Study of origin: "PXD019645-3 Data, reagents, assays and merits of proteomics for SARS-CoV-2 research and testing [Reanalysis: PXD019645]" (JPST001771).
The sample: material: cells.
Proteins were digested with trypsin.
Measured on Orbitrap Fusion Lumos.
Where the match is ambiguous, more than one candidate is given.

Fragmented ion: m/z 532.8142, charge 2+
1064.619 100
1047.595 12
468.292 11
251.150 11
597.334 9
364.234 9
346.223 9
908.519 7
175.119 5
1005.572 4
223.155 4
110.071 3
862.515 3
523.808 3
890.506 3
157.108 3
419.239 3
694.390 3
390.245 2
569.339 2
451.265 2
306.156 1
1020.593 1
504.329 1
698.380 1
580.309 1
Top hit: RPLTEPPVR - 99%
Modified residues: none
Monoisotopic mass: 1063.6138 Da
Precursor error: +0.0 ppm
Cleavages seen: 6 of 8
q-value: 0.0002
Precursor neutral mass: 1063.614 Da
Peak assignments: y1-18 = 157.108, y1 = 175.119, b4-17 = 451.265, b4 = 468.292, p-18^2 = 523.808, a5 = 569.339, b5-17 = 580.309, b5 = 597.334, b6 = 694.390, y6 = 698.380, a8 = 862.515, b8 = 890.506, y8 = 908.519, p = 1064.619